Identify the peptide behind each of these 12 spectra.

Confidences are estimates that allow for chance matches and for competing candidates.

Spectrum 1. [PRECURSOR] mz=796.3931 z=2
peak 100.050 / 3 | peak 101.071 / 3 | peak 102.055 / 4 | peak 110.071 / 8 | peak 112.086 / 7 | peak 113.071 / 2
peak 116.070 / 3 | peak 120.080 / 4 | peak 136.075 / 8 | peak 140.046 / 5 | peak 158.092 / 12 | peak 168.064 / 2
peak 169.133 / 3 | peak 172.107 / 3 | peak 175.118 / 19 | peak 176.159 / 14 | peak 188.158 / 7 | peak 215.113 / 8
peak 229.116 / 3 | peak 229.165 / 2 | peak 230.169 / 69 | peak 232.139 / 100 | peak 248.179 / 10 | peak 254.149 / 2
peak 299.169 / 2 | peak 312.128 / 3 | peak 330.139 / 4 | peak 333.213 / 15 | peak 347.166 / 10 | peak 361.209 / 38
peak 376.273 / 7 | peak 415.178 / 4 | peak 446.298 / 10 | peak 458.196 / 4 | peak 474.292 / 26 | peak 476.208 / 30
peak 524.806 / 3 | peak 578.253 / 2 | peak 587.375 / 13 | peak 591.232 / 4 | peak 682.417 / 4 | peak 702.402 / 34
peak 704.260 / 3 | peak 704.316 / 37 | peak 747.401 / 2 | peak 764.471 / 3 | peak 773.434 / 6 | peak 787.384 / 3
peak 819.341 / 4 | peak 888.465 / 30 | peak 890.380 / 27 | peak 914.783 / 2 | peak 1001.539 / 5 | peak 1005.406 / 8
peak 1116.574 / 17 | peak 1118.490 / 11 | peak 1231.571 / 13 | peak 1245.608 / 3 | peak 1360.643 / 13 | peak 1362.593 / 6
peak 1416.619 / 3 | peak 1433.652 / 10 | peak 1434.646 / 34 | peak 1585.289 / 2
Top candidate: [TMT6plex]-MIIDADLDEDGR
Est. probability: 99%
Could also be: none
What each peak is:
102.055	imm E
112.086	imm R-NH3
158.092	y1-NH3
175.118	y1
215.113	y2-NH3
229.116	int. ID
230.169	whole tag
232.139	y2
330.139	y3-NH3
333.213	a1
347.166	y3
361.209	b1
415.178	int. IDAD
446.298	a2
458.196	y4-H2O
474.292	b2
476.208	y4
587.375	b3
591.232	y5
702.402	b4
704.316	y6
773.434	b5
787.384	prec-H2O++
819.341	y7
888.465	b6
890.380	y8
1001.539	b7
1005.406	y9
1116.574	b8
1118.490	y10
1231.571	y11
1245.608	b9
1360.643	b10

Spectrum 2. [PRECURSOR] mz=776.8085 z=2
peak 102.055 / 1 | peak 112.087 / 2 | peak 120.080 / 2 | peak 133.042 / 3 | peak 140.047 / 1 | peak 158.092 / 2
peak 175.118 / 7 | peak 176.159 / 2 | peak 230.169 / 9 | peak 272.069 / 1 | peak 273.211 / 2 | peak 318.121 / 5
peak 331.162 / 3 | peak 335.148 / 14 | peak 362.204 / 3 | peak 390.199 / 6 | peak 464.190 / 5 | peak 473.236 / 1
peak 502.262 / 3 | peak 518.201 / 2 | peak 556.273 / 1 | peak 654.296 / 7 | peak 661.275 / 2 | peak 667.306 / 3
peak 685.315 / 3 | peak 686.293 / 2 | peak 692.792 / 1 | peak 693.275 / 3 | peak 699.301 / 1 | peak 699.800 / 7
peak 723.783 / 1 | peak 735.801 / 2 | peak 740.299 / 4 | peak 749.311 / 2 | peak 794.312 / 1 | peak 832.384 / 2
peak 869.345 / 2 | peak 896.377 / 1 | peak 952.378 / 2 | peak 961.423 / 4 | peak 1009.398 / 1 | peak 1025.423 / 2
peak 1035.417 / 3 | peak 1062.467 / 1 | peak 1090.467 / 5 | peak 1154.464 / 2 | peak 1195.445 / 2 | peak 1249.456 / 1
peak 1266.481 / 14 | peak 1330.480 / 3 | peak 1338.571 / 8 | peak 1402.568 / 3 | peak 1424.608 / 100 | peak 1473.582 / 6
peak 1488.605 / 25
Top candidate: [TMT6plex]-C[Carbamidomethyl]M[Oxidation]M[Oxidation]EFEEC[Carbamidomethyl]R
Est. probability: 99%
Could also be: none
What each peak is:
102.055	imm E
112.087	imm R-NH3
120.080	imm F
133.042	imm C(cam)
158.092	y1-NH3
175.118	y1
230.169	whole tag
318.121	y2-NH3
335.148	y2
362.204	a1
390.199	b1
464.190	y3
473.236	b2-CH4SO
740.299	y5
749.311	b4-CH4SO
869.345	y6
896.377	b5-CH4SO
952.378	y7-CH4SO
1025.423	b6-CH4SO
1154.464	b7-CH4SO

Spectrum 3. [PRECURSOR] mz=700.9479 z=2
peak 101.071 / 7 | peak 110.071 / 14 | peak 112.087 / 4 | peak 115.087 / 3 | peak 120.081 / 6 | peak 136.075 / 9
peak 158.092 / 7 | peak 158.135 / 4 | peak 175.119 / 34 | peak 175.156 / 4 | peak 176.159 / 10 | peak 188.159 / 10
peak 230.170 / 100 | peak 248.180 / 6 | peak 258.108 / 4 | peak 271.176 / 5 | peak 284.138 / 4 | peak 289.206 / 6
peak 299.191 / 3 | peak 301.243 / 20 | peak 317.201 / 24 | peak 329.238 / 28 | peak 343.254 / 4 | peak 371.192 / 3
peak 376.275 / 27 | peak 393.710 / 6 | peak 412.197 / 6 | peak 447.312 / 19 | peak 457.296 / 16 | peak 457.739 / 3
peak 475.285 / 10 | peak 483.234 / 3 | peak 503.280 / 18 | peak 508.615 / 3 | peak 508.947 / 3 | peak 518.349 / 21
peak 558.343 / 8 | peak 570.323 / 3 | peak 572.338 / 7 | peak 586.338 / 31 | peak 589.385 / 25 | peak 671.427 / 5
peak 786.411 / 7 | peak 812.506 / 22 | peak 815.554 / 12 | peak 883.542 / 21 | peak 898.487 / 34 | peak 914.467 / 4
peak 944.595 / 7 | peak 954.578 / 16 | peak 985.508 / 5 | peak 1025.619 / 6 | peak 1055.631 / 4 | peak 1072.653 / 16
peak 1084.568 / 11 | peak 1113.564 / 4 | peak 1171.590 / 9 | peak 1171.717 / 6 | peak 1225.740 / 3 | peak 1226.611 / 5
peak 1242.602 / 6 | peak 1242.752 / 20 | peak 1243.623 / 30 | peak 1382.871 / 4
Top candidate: [TMT6plex]-VQEILAAAK[TMT6plex]
Est. probability: 99%
Could also be: none
What each peak is:
101.071	imm Q
230.170	whole tag
301.243	a1
329.238	b1
371.192	int. QEI
376.275	y1
447.312	y2
457.296	b2
518.349	y3
558.343	a3
586.338	b3
589.385	y4
812.506	b5
815.554	y6
883.542	b6
944.595	y7
954.578	b7
1025.619	b8
1055.631	y8-NH3
1072.653	y8

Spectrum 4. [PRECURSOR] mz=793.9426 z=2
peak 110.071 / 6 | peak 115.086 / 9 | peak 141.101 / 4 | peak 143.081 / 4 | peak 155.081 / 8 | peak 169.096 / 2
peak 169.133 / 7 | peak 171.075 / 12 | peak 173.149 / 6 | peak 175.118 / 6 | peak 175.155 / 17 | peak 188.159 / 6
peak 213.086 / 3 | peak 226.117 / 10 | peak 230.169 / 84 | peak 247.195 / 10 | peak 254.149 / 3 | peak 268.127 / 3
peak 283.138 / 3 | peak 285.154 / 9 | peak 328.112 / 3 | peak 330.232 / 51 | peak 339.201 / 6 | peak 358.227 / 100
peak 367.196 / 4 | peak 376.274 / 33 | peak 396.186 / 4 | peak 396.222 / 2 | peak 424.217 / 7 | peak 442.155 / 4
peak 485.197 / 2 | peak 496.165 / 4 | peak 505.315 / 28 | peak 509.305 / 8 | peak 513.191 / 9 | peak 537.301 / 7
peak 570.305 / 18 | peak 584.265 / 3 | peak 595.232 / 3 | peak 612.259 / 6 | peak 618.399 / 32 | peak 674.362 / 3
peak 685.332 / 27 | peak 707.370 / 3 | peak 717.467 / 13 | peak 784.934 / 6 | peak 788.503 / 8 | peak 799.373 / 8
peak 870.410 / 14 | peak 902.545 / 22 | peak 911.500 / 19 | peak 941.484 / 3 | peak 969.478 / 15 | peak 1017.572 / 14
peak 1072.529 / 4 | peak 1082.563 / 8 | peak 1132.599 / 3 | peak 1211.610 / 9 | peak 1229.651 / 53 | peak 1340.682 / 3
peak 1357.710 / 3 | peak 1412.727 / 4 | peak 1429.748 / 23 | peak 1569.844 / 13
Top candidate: [TMT6plex]-QPDDNAVIEK[TMT6plex]
Est. probability: 99%
Could also be: none
What each peak is:
213.086	int. PD
230.169	whole tag
285.154	int. NAV
328.112	int. PDD
330.232	a1
358.227	b1
376.274	y1
442.155	int. PDDN
505.315	y2
513.191	int. PDDNA
570.305	b3
612.259	int. PDDNAV
618.399	y3
685.332	b4
717.467	y4
784.934	prec-H2O++
788.503	y5
799.373	b5
870.410	b6
902.545	y6
941.484	a7
969.478	b7
1017.572	y7
1082.563	b8
1132.599	y8
1211.610	b9
1229.651	y9

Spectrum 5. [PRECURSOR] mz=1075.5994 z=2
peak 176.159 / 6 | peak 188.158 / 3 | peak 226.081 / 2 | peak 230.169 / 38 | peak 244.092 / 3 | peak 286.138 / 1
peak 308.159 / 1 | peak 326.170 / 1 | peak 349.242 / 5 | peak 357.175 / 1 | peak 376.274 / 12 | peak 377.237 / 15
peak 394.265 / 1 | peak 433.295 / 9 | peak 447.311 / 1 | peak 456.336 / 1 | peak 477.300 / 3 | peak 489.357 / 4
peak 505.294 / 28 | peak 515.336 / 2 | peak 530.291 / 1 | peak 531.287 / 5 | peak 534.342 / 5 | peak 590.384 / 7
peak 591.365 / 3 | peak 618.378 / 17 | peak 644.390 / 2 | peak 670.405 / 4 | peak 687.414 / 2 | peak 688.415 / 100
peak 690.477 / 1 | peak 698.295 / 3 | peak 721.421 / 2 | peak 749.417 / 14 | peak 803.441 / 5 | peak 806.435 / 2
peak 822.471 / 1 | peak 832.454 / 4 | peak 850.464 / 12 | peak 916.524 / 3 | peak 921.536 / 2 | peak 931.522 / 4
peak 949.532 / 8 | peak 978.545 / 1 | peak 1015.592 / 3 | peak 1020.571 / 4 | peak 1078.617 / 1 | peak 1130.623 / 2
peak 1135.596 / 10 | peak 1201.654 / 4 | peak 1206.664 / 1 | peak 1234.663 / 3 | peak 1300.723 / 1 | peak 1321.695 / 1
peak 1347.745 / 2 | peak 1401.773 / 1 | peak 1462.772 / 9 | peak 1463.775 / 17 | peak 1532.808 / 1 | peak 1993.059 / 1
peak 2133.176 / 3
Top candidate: [TMT6plex]-FQIMTVADVLDPGTGK[TMT6plex]
Est. probability: 99%
Could also be: none
What each peak is:
230.169	whole tag
286.138	int. VAD
326.170	int. LDP
349.242	a1
376.274	y1
377.237	b1
433.295	y2
477.300	a2
505.294	b2
534.342	y3
590.384	a3
591.365	y4
618.378	b3
670.405	y5-H2O
688.415	y5
721.421	a4
749.417	b4
803.441	y6
822.471	a5
832.454	b5-H2O
850.464	b5
916.524	y7
921.536	a6
931.522	b6-H2O
949.532	b6
1015.592	y8
1020.571	b7
1130.623	y9
1135.596	b8
1201.654	y10
1206.664	a9
1234.663	b9
1300.723	y11
1347.745	b10
1401.773	y12
1462.772	b11
1532.808	y13

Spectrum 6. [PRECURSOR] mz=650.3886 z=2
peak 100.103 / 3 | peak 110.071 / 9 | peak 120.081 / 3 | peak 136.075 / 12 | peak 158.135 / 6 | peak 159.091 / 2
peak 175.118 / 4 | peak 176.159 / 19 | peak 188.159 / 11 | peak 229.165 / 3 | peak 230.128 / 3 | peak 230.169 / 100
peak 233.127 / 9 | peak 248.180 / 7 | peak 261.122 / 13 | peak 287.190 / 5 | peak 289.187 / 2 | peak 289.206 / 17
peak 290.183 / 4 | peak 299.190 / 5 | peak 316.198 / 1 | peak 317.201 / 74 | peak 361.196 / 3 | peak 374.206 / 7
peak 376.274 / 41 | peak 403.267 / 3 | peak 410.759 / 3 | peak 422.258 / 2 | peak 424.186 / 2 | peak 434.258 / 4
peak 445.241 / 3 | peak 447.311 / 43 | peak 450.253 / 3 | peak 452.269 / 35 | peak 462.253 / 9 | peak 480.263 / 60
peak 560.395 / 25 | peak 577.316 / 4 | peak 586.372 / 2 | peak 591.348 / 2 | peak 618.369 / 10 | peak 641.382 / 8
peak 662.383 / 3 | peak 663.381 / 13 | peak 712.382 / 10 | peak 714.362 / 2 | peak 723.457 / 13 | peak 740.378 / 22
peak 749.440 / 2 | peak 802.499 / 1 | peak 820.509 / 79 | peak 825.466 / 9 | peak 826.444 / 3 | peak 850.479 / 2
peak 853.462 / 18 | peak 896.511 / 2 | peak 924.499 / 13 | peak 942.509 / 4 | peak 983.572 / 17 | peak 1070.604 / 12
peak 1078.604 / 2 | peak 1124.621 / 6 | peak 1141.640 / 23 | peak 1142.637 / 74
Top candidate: [TMT6plex]-SYPYLAK[TMT6plex]
Est. probability: 99%
Could also be: none
What each peak is:
136.075	imm Y
230.169	whole tag
233.127	int. YP-CO
261.122	int. YP
289.206	a1
317.201	b1
374.206	int. PYL
376.274	y1
410.759	y5++
424.186	int. YPY
445.241	int. PYLA
447.311	y2
452.269	a2
462.253	b2-H2O
480.263	b2
560.395	y3
577.316	b3
641.382	prec-H2O++
712.382	a4
723.457	y4
740.378	b4
820.509	y5
825.466	a5
853.462	b5
924.499	b6
983.572	y6

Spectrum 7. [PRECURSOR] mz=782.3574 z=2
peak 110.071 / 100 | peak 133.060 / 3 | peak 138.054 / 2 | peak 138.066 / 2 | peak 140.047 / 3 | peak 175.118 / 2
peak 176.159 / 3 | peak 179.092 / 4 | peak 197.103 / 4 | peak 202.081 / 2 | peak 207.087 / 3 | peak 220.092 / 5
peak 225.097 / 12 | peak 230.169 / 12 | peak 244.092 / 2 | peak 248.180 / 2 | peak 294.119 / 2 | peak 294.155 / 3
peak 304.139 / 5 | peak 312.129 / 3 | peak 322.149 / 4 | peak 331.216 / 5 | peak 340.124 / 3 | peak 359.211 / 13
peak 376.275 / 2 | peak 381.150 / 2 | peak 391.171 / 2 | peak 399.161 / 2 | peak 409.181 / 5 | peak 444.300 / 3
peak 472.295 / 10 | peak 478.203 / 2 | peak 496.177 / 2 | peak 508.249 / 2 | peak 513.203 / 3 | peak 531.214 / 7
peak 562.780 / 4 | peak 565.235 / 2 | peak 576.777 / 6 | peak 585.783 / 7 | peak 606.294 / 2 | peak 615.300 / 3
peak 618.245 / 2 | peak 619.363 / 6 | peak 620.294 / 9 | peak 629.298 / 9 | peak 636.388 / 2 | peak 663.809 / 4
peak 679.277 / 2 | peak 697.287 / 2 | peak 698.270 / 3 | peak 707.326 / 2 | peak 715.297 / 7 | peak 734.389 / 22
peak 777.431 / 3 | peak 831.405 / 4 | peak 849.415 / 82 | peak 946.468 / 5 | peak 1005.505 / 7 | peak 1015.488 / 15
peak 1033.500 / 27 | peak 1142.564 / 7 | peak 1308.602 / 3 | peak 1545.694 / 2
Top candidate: [TMT6plex]-ELFDDPSHSSSN
Est. probability: 99%
Could also be: none
What each peak is:
110.071	imm H
133.060	y1
197.103	int. SH-CO
202.081	y2-H2O
207.087	int. SH-H2O
220.092	y2
225.097	int. SH
230.169	whole tag
294.119	int. SHS-H2O
304.139	int. PSH-H2O
312.129	int. SHS
322.149	int. PSH
331.216	a1
359.211	b1
399.161	int. SHSS
409.181	int. PSHS
444.300	a2
472.295	b2
513.203	y5-H2O
531.214	y5
576.777	b8-H2O++
585.783	b8++
618.245	y6
619.363	b3
620.294	b9-H2O++
629.298	b9++
663.809	b10-H2O++
697.287	y7-H2O
698.270	y7-NH3
707.326	b11-H2O++
715.297	y7
734.389	b4
831.405	b5-H2O
849.415	b5
946.468	b6
1005.505	a7
1015.488	b7-H2O
1033.500	b7

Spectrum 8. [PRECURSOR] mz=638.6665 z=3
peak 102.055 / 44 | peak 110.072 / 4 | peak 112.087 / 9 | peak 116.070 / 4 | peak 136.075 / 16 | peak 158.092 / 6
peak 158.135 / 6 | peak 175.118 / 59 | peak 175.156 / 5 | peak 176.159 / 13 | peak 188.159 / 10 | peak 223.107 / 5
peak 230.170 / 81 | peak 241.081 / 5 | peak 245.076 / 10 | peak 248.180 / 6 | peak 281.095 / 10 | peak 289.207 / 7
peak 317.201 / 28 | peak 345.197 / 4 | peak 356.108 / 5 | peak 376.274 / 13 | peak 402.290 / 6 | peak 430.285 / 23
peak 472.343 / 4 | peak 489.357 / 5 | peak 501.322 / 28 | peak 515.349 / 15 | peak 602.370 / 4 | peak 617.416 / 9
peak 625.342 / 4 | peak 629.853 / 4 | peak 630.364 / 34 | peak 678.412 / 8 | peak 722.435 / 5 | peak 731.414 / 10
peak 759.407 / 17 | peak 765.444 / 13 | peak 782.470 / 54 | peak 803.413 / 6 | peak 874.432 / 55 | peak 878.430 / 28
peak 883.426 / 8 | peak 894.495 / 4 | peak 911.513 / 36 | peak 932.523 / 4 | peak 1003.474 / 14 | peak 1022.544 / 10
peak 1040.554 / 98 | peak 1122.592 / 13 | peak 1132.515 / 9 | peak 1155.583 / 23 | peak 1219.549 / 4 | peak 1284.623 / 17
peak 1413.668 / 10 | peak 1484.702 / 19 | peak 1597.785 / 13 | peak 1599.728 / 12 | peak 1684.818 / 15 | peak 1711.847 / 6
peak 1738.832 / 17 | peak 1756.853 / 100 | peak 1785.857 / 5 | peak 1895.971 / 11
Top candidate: [TMT6plex]-SLAEEDEESYK[TMT6plex]R
Est. probability: 99%
Could also be: none
What each peak is:
102.055	imm E
112.087	imm R-NH3
136.075	imm Y
158.092	y1-NH3
175.118	y1
230.170	whole tag
245.076	int. ED
289.207	a1
317.201	b1
402.290	a2
430.285	b2
501.322	b3
515.349	y2-NH3
602.370	a4
630.364	b4
678.412	y3-NH3
731.414	a5
759.407	b5
765.444	y4-NH3
782.470	y4
874.432	b6
911.513	y5
1003.474	b7
1022.544	y6-H2O
1040.554	y6
1132.515	b8
1155.583	y7
1219.549	b9
1284.623	y8
1413.668	y9
1484.702	y10
1597.785	y11

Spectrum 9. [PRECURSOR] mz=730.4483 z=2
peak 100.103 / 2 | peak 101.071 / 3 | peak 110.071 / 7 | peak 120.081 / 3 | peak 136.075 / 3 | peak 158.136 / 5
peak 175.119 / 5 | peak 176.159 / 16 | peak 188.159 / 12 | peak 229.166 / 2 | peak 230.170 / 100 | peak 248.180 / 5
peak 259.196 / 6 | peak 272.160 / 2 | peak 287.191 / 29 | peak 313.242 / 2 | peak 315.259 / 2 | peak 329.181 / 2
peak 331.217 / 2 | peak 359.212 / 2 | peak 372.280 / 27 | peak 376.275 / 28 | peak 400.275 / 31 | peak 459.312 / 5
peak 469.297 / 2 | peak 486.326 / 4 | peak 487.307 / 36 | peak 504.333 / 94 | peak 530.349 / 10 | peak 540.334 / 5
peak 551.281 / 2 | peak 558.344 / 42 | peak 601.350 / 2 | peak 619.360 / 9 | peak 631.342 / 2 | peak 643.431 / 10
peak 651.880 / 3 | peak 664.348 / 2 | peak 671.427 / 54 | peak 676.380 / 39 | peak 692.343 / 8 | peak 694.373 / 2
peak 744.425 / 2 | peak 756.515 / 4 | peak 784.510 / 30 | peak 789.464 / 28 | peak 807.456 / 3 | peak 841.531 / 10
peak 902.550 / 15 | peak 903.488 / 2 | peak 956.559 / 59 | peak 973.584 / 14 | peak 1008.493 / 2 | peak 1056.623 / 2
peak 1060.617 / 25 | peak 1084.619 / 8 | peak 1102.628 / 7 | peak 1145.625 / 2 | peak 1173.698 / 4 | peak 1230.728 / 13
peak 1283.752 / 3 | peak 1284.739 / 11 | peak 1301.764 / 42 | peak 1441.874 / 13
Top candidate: [TMT6plex]-GISALLGDQK[TMT6plex]
Est. probability: 99%
Could also be: none
What each peak is:
101.071	imm Q
230.170	whole tag
259.196	a1
272.160	int. ISA
287.191	b1
372.280	a2
376.275	y1
400.275	b2
459.312	a3
469.297	b3-H2O
487.307	b3
504.333	y2
530.349	a4
540.334	b4-H2O
558.344	b4
601.350	y3-H2O
619.360	y3
643.431	a5
671.427	b5
676.380	y4
756.515	a6
784.510	b6
789.464	y5
841.531	b7
902.550	y6
956.559	b8
973.584	y7
1056.623	a9
1060.617	y8
1084.619	b9
1173.698	y9

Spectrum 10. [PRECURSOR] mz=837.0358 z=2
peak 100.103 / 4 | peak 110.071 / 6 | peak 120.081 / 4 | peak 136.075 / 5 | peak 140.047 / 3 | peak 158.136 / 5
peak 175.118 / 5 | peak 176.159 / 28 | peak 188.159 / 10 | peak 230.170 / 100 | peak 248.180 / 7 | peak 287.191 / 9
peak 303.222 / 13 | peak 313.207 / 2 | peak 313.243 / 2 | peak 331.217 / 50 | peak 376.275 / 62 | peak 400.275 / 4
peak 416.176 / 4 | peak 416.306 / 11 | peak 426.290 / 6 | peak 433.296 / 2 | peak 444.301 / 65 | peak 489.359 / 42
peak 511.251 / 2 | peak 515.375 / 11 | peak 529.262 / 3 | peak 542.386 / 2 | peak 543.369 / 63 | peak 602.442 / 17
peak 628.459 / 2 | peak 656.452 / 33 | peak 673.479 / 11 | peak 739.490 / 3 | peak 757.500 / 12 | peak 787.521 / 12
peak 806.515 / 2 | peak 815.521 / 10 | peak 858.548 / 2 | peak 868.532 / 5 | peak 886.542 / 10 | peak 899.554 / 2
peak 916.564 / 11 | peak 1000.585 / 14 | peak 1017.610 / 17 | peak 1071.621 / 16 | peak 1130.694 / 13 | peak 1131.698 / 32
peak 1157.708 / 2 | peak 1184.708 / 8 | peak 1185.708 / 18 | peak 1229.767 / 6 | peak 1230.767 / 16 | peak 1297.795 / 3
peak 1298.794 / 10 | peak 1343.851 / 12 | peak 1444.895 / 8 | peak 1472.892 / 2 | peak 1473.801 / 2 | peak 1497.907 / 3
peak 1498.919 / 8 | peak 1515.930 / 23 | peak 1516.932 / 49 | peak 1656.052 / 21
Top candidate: [TMT6plex]-TLVLTENAILK[TMT6plex]
Est. probability: 99%
Could also be: none
What each peak is:
230.170	whole tag
303.222	a1
331.217	b1
376.275	y1
416.176	int. TENA
416.306	a2
426.290	b2-H2O
444.301	b2
489.359	y2
515.375	a3
543.369	b3
602.442	y3
628.459	a4
656.452	b4
673.479	y4
739.490	b5-H2O
757.500	b5
787.521	y5
858.548	a6
868.532	b6-H2O
886.542	b6
916.564	y6
1000.585	b7
1017.610	y7
1071.621	b8
1130.694	y8
1184.708	b9
1229.767	y9
1297.795	b10

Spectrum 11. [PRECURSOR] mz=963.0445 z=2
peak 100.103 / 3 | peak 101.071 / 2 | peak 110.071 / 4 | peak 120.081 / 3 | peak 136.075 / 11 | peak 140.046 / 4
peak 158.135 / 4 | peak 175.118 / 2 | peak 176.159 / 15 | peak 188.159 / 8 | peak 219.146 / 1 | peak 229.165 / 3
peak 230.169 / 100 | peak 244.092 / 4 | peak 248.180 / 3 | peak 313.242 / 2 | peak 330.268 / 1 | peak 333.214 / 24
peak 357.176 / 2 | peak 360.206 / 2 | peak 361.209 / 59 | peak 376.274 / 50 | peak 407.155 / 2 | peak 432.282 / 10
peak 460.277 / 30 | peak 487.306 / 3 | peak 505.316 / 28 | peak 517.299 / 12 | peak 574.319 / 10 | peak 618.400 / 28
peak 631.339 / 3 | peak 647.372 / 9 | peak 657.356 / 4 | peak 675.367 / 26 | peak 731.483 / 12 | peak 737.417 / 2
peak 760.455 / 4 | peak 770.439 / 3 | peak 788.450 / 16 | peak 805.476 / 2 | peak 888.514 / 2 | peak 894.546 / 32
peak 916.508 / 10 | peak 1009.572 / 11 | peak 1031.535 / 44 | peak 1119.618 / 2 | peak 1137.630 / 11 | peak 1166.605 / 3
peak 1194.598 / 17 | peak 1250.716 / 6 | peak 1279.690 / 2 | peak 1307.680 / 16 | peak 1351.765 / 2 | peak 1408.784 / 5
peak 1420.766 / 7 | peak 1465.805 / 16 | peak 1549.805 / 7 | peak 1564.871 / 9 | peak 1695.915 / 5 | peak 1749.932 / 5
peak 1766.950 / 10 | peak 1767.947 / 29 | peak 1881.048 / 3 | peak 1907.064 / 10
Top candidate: [TMT6plex]-MVGGTIQDYLLEK[TMT6plex]
Est. probability: 99%
Could also be: none
What each peak is:
101.071	imm Q
136.075	imm Y
230.169	whole tag
244.092	int. QD
333.214	a1
357.176	int. IQD
361.209	b1
376.274	y1
407.155	int. QDY
432.282	a2
460.277	b2
487.306	y2-H2O
505.316	y2
517.299	b3
574.319	b4
618.400	y3
647.372	a5
657.356	b5-H2O
675.367	b5
731.483	y4
760.455	a6
770.439	b6-H2O
788.450	b6
888.514	a7
894.546	y5
916.508	b7
1009.572	y6
1031.535	b8
1119.618	y7-H2O
1137.630	y7
1166.605	a9
1194.598	b9
1250.716	y8
1279.690	a10
1307.680	b10
1351.765	y9
1408.784	y10
1420.766	b11
1465.805	y11
1549.805	b12
1564.871	y12

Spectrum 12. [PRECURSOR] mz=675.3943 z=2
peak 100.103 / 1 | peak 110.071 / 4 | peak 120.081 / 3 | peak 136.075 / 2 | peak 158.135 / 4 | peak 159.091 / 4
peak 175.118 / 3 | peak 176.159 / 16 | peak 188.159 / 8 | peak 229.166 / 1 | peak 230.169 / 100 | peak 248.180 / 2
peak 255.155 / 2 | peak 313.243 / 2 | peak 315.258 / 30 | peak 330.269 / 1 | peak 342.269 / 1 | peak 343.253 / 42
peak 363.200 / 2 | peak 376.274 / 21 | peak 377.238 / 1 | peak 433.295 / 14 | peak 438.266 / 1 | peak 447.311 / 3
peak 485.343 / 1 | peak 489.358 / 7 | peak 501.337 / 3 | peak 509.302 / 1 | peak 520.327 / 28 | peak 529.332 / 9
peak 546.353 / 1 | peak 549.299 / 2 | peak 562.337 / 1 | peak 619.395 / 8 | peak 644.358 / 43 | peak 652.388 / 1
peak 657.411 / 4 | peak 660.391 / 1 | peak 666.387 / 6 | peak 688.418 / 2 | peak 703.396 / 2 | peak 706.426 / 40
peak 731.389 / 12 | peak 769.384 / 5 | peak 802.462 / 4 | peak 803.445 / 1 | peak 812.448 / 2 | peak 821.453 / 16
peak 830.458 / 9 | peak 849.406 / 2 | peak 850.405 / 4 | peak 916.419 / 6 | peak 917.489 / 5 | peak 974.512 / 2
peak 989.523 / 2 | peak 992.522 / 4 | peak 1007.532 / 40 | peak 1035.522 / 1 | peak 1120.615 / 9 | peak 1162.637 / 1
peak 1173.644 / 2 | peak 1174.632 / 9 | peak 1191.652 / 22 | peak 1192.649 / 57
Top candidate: [TMT6plex]-IWDSVSGK[TMT6plex]
Est. probability: 99%
Could also be: none
What each peak is:
159.091	imm W
230.169	whole tag
315.258	a1
343.253	b1
376.274	y1
433.295	y2
501.337	a2
520.327	y3
529.332	b2
619.395	y4
644.358	b3
666.387	prec-H2O++
688.418	y5-H2O
703.396	a4
706.426	y5
731.389	b4
802.462	a5
803.445	y6-H2O
812.448	b5-H2O
821.453	y6
830.458	b5
917.489	b6
974.512	b7
989.523	y7-H2O
1007.532	y7

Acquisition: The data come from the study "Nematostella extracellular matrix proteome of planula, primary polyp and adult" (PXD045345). Species: Nematostella vectensis. Proteolysis: trypsin. These spectra were measured on Q Exactive.